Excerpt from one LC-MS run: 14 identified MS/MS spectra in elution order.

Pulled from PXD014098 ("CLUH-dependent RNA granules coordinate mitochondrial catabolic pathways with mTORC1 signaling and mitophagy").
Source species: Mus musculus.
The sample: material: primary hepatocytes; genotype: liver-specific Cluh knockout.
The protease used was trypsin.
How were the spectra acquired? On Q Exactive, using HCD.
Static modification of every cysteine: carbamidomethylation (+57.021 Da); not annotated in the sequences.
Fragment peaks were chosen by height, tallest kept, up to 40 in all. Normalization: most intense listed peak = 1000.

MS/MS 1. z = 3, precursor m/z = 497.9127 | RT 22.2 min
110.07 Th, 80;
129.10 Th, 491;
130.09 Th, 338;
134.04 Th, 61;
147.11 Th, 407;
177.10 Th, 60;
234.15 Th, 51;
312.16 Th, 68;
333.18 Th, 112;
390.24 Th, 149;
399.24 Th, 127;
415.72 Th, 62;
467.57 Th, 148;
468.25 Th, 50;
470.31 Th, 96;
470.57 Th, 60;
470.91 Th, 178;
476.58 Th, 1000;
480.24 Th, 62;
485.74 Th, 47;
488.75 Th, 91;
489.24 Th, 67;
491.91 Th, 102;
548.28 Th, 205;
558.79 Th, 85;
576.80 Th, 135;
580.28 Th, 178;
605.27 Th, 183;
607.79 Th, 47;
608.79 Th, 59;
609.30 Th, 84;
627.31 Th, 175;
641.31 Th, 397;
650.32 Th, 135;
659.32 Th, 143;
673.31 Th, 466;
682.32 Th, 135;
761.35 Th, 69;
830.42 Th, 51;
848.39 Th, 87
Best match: M[Oxidation]IDRNLREDGEK
Assignment confidence: strong
Modified residues: oxidation on M1
Intensity explained: 54%
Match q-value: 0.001
Precursor neutral mass: 1490.716 Da
Explained peaks:
- precursor-CH4SO 3+, 476.58
- y1-H2O, 129.10
- b11 2+, 673.31
- y1, 147.11
- y1-NH3, 130.09
- b9 2+, 580.28
- int(LRE), 399.24
- y3, 333.18
- precursor-H2O 3+, 491.91
- y9 2+, 558.79
- b10 2+ isotope, 609.30
- b3-CH4SO, 312.16
- b10 2+, 608.79
- y10-NH3 2+, 607.79

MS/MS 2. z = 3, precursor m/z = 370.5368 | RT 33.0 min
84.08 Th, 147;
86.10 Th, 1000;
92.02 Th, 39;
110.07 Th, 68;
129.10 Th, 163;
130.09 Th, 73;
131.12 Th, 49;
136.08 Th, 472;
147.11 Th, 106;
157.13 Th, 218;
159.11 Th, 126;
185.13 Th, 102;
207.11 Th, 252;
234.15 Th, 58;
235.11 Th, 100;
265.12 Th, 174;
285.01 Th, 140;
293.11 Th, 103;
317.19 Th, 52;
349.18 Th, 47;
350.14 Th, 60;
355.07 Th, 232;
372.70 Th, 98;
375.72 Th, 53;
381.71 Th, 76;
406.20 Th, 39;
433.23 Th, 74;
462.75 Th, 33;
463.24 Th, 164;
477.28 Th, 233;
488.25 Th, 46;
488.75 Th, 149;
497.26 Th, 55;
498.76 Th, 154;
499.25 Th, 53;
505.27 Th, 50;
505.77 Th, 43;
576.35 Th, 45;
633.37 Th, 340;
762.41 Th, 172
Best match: LAYEGVSSRK
Assignment confidence: very strong
Modified residues: none
Intensity explained: 76%
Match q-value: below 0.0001
Source protein: NLR family member X1 (Nlrx1, Q3TL44)
Precursor neutral mass: 1108.589 Da
Explained peaks:
- immonium L/I, 86.10
- immonium Y, 136.08
- y6, 633.37
- int(AY-CO), 207.11
- y4, 477.28
- a2, 157.13
- int(YE-CO), 265.12
- y7, 762.41
- y8 2+, 463.24
- y1-H2O, 129.10
- y9 2+, 498.76
- immonium K-NH3, 84.08
- y1, 147.11
- int(YE), 293.11
- b2, 185.13
- int(AY), 235.11
- y7-H2O 2+, 372.70
- y7 2+, 381.71
- y1-NH3, 130.09
- int(YEG), 350.14
- y6 2+, 317.19
- y5, 576.35

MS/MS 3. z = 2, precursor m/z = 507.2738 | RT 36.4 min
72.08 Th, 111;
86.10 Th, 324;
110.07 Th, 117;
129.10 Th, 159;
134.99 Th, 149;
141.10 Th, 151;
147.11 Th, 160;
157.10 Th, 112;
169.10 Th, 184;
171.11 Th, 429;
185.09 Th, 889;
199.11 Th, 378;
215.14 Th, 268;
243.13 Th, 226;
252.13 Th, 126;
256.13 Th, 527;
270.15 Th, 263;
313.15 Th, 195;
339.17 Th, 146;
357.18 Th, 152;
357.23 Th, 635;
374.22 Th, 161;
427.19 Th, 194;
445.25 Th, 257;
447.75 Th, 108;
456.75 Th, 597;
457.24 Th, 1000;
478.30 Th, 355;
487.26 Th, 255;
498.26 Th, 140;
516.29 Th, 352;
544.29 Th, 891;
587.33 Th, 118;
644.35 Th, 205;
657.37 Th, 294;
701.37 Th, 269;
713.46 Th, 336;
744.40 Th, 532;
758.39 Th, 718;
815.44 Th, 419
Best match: TPASLGPNTR
Assignment confidence: very strong
Modified residues: none
Intensity explained: 44%
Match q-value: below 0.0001
Source protein: UDP-glucuronosyltransferase (Ugt2b35, Q8BJL9)
Precursor neutral mass: 1012.533 Da
Explained peaks:
- y5, 544.29
- y9 2+, 456.75
- y7, 744.40
- int(PAS), 256.13
- a2, 171.11
- y8, 815.44
- b2, 199.11
- immonium L/I, 86.10
- y6, 657.37
- b3, 270.15
- y4, 487.26
- int(PNT), 313.15
- b4, 357.18
- b4-H2O, 339.17
- b3-H2O, 252.13
- y9-H2O 2+, 447.75

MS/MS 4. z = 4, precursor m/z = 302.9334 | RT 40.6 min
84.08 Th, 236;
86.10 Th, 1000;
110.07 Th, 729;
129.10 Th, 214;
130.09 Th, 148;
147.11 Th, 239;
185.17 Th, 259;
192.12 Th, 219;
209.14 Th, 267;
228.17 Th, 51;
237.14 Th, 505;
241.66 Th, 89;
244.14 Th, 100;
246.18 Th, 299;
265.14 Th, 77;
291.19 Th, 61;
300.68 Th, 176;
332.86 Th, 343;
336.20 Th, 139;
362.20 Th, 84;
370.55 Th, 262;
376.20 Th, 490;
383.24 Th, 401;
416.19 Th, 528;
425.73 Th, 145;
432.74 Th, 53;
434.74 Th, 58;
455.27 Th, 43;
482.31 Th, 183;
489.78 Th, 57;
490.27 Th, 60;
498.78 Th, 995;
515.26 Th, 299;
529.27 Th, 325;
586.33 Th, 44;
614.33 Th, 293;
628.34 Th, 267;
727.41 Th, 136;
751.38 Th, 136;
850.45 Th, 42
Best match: VLSRGDVVHVK
Assignment confidence: very strong
Modified residues: none
Intensity explained: 77%
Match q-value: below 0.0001
Source protein: Inorganic pyrophosphatase 2, mitochondrial (Ppa2, Q91VM9)
Precursor neutral mass: 1207.704 Da
Explained peaks:
- immonium L/I, 86.10
- y9 2+, 498.78
- immonium H, 110.07
- int(SRGD), 416.19
- int(VH), 237.14
- y3, 383.24
- y9 3+, 332.86
- y2, 246.18
- int(VH-CO), 209.14
- b6, 628.34
- y10 3+, 370.55
- a2, 185.17
- y1, 147.11
- immonium K-NH3, 84.08
- y3 2+, 192.12
- y1-H2O, 129.10
- y4, 482.31
- y1-NH3, 130.09
- int(VVH), 336.20
- b7, 727.41
- y4 2+, 241.66
- y5 2+, 291.19
- y9-NH3 2+, 490.27
- y9-H2O 2+, 489.78
- y2-H2O, 228.17
- y8 2+, 455.27

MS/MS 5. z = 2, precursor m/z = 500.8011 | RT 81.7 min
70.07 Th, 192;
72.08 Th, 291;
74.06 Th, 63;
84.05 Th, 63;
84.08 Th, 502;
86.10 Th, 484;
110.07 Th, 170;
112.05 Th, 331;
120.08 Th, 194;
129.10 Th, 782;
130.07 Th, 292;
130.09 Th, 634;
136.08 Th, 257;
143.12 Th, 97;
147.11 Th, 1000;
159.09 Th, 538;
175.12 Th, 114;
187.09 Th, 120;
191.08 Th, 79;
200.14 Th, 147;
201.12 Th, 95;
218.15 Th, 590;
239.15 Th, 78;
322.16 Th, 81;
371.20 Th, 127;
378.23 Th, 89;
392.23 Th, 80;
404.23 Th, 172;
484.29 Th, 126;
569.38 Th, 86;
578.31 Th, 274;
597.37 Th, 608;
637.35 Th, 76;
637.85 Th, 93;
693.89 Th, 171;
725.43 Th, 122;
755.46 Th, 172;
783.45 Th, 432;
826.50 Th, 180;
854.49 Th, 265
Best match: VRDLLWAK
Assignment confidence: very strong
Modified residues: none
Intensity explained: 72%
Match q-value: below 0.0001
Source protein: Torsin-1A-interacting protein 2 (Tor1aip2, Q8BYU6)
Precursor neutral mass: 999.588 Da
Explained peaks:
- y1, 147.11
- y1-H2O, 129.10
- y1-NH3, 130.09
- b5, 597.37
- y2, 218.15
- immonium W, 159.09
- immonium K-NH3, 84.08
- immonium L/I, 86.10
- b6, 783.45
- immonium V, 72.08
- b7, 854.49
- a7, 826.50
- a6, 755.46
- y3, 404.23
- y2-H2O, 200.14
- b3, 371.20
- b4, 484.29
- y2-NH3, 201.12
- a5, 569.38
- b6 2+, 392.23
- b2-NH3, 239.15

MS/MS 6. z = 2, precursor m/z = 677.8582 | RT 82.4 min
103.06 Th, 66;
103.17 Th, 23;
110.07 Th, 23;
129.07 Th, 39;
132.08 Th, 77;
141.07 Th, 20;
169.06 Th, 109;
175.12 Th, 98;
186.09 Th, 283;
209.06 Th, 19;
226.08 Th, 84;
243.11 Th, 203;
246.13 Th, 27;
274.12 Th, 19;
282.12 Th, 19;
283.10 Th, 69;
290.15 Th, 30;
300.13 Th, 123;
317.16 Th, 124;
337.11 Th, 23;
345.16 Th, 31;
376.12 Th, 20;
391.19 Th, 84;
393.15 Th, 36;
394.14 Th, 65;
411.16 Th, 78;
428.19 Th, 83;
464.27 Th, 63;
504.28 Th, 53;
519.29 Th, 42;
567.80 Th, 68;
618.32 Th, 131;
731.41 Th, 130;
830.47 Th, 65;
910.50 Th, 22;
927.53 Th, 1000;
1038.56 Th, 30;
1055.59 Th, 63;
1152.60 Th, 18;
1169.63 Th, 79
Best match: QGGGPPLSVNVSSR
Assignment confidence: strong
Modified residues: none
Intensity explained: 34%
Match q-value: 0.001
Source protein: Receptor-type tyrosine-protein phosphatase V (Ptprv, Q9ERK5)
Precursor neutral mass: 1353.702 Da
Explained peaks:
- b2, 186.09
- b3, 243.11
- b4, 300.13
- b2-NH3, 169.06
- y1, 175.12
- b3-NH3, 226.08
- y12, 1169.63
- b4-NH3, 283.10
- y10, 1055.59
- y10-H2O 2+, 519.29
- y10-NH3, 1038.56
- b4-H2O, 282.12
- y12-NH3, 1152.60

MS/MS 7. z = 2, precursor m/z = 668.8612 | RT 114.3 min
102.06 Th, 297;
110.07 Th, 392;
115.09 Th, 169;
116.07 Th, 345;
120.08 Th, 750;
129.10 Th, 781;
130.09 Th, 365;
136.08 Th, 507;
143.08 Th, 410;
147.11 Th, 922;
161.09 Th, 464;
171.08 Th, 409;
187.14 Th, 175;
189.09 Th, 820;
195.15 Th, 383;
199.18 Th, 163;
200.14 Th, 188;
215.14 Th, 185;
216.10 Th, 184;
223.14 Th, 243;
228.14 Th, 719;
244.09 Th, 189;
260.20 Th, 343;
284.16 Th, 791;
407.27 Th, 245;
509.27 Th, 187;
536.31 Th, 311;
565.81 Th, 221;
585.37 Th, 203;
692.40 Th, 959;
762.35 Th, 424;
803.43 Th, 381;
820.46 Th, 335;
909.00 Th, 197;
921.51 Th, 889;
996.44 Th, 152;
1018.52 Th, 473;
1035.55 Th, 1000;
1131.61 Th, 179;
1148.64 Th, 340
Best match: STLNTQGVEFLK
Assignment confidence: very strong
Modified residues: none
Intensity explained: 77%
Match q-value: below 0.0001
Source protein: Cytochrome P450 CYP4F13 (Cyp4f13, Q99N19)
Precursor neutral mass: 1335.708 Da
Explained peaks:
- y9, 1035.55
- y6, 692.40
- y1, 147.11
- y8, 921.51
- b2, 189.09
- b3-H2O, 284.16
- y1-H2O, 129.10
- immonium F, 120.08
- int(LN), 228.14
- y9-NH3, 1018.52
- a2, 161.09
- b2-H2O, 171.08
- y7-NH3, 803.43
- y1-NH3, 130.09
- y2, 260.20
- y10, 1148.64
- y7, 820.46
- y4, 536.31
- immonium E, 102.06
- y3, 407.27
- y10-H2O 2+, 565.81
- int(LN-CO), 200.14
- y9-H2O 2+, 509.27
- int(TL), 215.14
- int(NT), 216.10
- y10-NH3, 1131.61
- int(TL-CO), 187.14

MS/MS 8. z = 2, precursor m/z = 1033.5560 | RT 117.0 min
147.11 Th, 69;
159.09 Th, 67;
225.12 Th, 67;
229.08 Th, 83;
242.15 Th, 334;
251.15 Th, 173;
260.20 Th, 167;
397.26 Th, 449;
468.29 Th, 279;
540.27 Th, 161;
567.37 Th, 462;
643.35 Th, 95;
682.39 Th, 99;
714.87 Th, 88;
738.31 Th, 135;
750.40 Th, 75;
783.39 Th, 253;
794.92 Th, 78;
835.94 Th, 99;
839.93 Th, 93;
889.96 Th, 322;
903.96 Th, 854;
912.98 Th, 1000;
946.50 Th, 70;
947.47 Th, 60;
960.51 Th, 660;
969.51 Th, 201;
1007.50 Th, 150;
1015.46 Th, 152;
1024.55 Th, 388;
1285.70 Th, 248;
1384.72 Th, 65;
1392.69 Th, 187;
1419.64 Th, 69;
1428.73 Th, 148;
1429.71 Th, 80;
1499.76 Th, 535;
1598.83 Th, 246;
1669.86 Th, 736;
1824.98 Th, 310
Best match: IQPVEVDRYGNIDVAHLK
Assignment confidence: very strong
Modified residues: none
Intensity explained: 76%
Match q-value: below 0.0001
Source protein: Glycine dehydrogenase (decarboxylating), mitochondrial (Gldc, Q91W43)
Precursor neutral mass: 2065.097 Da
Explained peaks:
- y16 2+, 912.98
- b16 2+, 903.96
- b15, 1669.86
- b17 2+, 960.51
- b13, 1499.76
- y5, 567.37
- y3, 397.26
- precursor-H2O 2+, 1024.55
- b2, 242.15
- y16, 1824.98
- y4, 468.29
- y11, 1285.70
- b14, 1598.83
- int(HL), 251.15
- y2, 260.20
- int(PVEVD), 540.27
- y6, 682.39
- y11 2+, 643.35
- y13 2+, 750.40
- y1, 147.11
- b2-NH3, 225.12
- b12, 1384.72

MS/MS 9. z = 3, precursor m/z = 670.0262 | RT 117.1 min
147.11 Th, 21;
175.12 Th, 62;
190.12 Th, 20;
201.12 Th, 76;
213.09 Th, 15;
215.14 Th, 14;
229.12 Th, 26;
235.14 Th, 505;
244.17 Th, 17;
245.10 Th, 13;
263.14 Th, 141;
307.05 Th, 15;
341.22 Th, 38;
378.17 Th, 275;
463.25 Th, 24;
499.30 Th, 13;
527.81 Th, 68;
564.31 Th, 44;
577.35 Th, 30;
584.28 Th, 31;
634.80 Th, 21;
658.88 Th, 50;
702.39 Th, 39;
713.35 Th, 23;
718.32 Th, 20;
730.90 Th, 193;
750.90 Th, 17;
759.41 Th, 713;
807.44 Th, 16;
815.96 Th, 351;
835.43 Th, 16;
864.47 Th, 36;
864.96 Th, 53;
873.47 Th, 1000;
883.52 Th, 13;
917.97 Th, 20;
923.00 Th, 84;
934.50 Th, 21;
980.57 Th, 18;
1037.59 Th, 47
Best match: YVDLGGSYVGPTQNRILR
Assignment confidence: very strong
Modified residues: none
Intensity explained: 91%
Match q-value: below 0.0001
Source protein: Amine oxidase [flavin-containing] B (Maob, Q8BW75)
Precursor neutral mass: 2007.057 Da
Explained peaks:
- y16 2+, 873.47
- y14 2+, 759.41
- a2, 235.14
- y15 2+, 815.96
- b3, 378.17
- y13 2+, 730.90
- b2, 263.14
- y17 2+, 923.00
- int(DL-CO), 201.12
- y9 2+, 527.81
- y1, 175.12
- y16-NH3 2+, 864.96
- y11 2+, 658.88
- y9-NH3, 1037.59
- y12 2+, 702.39
- y16-H2O 2+, 864.47
- y10 2+, 577.35
- int(DL), 229.12
- y8-NH3, 980.57
- y14-NH3 2+, 750.90
- y15-NH3 2+, 807.44
- y8 2+, 499.30

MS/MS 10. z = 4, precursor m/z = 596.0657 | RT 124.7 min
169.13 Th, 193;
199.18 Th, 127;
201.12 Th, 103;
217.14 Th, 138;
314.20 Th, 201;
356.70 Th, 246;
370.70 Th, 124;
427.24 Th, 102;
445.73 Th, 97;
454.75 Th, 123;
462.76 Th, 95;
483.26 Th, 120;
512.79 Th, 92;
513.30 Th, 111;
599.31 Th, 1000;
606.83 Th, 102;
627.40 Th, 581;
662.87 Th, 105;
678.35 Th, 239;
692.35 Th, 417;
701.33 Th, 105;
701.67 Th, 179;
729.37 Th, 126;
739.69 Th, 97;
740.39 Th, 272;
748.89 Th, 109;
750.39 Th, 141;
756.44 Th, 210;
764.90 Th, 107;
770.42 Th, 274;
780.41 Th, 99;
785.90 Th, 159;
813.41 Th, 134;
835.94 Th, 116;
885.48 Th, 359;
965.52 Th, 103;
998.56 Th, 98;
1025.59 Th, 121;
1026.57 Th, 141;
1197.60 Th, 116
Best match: AEVRFHLASADWIEEPVRQK
Assignment confidence: strong
Modified residues: none
Intensity explained: 55%
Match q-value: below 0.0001
Source protein: Large ribosomal subunit protein mL62 (Mrpl58, Q8R035)
Precursor neutral mass: 2380.234 Da
Explained peaks:
- b11 2+, 599.31
- y5, 627.40
- b12 2+, 692.35
- y7, 885.48
- b6, 740.39
- y6, 756.44
- y5 2+, 314.20
- b14 2+, 813.41
- y12 2+, 729.37
- b6 2+, 370.70
- b11, 1197.60
- b13 2+, 748.89
- y13 2+, 764.90
- b7 2+, 427.24
- y8, 998.56
- b8 2+, 462.76

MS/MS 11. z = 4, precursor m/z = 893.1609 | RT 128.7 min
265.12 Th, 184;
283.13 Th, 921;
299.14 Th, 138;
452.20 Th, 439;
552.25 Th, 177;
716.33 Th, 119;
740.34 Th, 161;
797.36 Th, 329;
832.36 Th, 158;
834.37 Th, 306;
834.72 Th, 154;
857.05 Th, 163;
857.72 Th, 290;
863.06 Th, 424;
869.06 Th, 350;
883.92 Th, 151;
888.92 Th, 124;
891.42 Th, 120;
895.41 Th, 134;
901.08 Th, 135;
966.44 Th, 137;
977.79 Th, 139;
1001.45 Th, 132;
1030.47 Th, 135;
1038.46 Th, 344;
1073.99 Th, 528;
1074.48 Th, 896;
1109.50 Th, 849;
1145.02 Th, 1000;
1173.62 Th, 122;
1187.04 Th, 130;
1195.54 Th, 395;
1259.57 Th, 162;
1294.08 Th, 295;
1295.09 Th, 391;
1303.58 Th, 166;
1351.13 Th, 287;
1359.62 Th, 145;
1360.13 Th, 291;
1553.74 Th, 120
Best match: RAMANCQAAQGQYVHTGSSGAAATQSLFTASYTY
Assignment confidence: strong
Modified residues: only the fixed ones
Intensity explained: 63%
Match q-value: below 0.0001
Source protein: Fructose-bisphosphate aldolase B (Aldob, Q91Y97)
Precursor neutral mass: 3568.614 Da
Explained peaks:
- b23 2+, 1145.02
- y2, 283.13
- b22 2+, 1109.50
- b21 2+, 1073.99
- b8 2+, 452.20
- b24 2+, 1195.54
- b26 3+, 869.06
- b20 2+, 1038.46
- b24 3+, 797.36
- y7-H2O, 834.37
- b26-H2O 2+, 1294.08
- b27-NH3 2+, 1351.13
- y2-H2O, 265.12
- b25 2+, 1259.57
- b7, 832.36
- b27 2+, 1359.62
- b18 2+, 966.44
- b19-NH3 2+, 1001.45
- b24-NH3 2+, 1187.04
- b31-H2O 2+, 1553.74
- b21 3+, 716.33

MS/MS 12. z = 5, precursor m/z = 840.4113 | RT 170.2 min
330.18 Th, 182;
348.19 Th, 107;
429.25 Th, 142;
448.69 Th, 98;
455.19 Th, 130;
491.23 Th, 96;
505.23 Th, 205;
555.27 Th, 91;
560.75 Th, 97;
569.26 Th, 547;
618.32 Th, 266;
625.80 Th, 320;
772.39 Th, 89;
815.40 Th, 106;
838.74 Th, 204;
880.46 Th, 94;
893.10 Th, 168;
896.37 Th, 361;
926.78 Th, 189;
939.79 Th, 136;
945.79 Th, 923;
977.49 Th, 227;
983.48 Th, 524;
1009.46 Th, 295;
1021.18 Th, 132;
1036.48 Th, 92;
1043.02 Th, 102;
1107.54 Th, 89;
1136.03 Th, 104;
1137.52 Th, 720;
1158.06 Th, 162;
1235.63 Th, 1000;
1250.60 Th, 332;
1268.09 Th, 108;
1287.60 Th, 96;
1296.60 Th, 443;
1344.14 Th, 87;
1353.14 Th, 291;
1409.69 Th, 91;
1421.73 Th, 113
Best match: WMHPSQELQIIGTYAQTEMGHGTHLRGLETTATYDPK
Assignment confidence: strong
Modified residues: none
Intensity explained: 63%
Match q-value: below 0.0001
Source protein: Peroxisomal acyl-coenzyme A oxidase 1 (Acox1, Q9R0H0)
Precursor neutral mass: 4197.020 Da
Explained peaks:
- y26 3+, 945.79
- b9, 1137.52
- b9 2+, 569.26
- y27 3+, 983.48
- b7, 896.37
- b10, 1250.60
- b10 2+, 625.80
- b8, 1009.46
- y18 2+, 977.49
- b8 2+, 505.23
- y23 3+, 838.74
- y25 3+, 926.78
- y24 3+, 893.10
- y21 2+, 1158.06
- y28 3+, 1021.18
- b3, 455.19
- y19 2+, 1043.02
- b7 2+, 448.69
- b9-NH3 2+, 560.75
- y16 2+, 880.46
- y20 2+, 1107.54
- y21 3+, 772.39

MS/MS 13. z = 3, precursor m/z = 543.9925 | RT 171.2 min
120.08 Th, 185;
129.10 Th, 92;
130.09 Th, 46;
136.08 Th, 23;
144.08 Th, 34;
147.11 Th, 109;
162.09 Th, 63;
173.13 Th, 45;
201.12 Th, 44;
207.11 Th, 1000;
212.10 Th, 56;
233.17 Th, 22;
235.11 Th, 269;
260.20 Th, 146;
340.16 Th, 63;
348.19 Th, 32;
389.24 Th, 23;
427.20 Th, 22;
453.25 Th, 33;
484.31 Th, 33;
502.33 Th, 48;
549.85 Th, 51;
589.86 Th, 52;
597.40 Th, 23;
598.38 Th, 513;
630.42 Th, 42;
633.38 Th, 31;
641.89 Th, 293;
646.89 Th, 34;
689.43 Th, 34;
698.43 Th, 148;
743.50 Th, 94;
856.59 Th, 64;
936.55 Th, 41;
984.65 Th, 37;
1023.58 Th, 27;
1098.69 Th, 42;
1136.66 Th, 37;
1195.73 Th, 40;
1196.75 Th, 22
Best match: SFLSPNQILKLEIK
Assignment confidence: very strong
Modified residues: none
Intensity explained: 91%
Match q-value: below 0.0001
Source protein: ATP synthase peripheral stalk subunit OSCP, mitochondrial (Atp5po, Q9DB20)
Precursor neutral mass: 1628.956 Da
Explained peaks:
- a2, 207.11
- y10 2+, 598.38
- y11 2+, 641.89
- b2, 235.11
- immonium F, 120.08
- y12 2+, 698.43
- y2, 260.20
- y1, 147.11
- y6, 743.50
- y1-H2O, 129.10
- y7, 856.59
- int(PNQ), 340.16
- int(PN), 212.10
- y10-NH3 2+, 589.86
- y9 2+, 549.85
- y4, 502.33
- y1-NH3, 130.09
- int(LS-CO), 173.13
- int(LS), 201.12
- y5, 630.42
- y9, 1098.69
- y8, 984.65
- y12-H2O 2+, 689.43
- int(PNQI), 453.25
- y4-H2O, 484.31
- b3, 348.19
- y11-NH3 2+, 633.38
- y3, 389.24
- int(SPNQ), 427.20

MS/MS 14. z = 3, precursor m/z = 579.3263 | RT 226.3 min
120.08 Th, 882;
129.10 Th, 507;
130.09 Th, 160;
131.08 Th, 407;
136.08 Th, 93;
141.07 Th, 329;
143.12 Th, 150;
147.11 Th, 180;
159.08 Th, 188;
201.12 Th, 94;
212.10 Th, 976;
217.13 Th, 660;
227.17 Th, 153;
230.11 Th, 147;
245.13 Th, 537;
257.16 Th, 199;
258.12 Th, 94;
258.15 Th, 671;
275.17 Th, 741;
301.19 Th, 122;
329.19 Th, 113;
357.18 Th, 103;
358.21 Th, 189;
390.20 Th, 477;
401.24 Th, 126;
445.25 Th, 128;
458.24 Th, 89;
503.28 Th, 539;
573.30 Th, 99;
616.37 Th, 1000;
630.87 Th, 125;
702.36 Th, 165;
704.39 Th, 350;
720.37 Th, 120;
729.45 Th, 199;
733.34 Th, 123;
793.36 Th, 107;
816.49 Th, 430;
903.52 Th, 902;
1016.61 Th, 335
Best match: GTAVFPFLSSILLDQK
Assignment confidence: very strong
Modified residues: none
Intensity explained: 95%
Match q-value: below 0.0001
Source protein: Cytochrome P450 2C44 (Cyp2c23, E9Q5K4)
Precursor neutral mass: 1734.957 Da
Explained peaks:
- y5, 616.37
- b3-H2O, 212.10
- y8, 903.52
- immonium F, 120.08
- y2, 275.17
- y2-NH3, 258.15
- int(FP-CO), 217.13
- y4, 503.28
- int(FP), 245.13
- y1-H2O, 129.10
- y3, 390.20
- y7, 816.49
- a2, 131.08
- y12 2+, 704.39
- y9, 1016.61
- b2-H2O, 141.07
- y2-H2O, 257.16
- y6, 729.45
- int(PFL), 358.21
- b2, 159.08
- y1, 147.11
- b7-H2O, 702.36
- y1-NH3, 130.09
- int(IL), 227.17
- b3, 230.11
- int(PFLS), 445.25
- y11 2+, 630.87
- a4, 301.19
- b7, 720.37
- b4, 329.19
- int(LDQ), 357.18
- b6, 573.30
- int(LS), 201.12
- b5-H2O, 458.24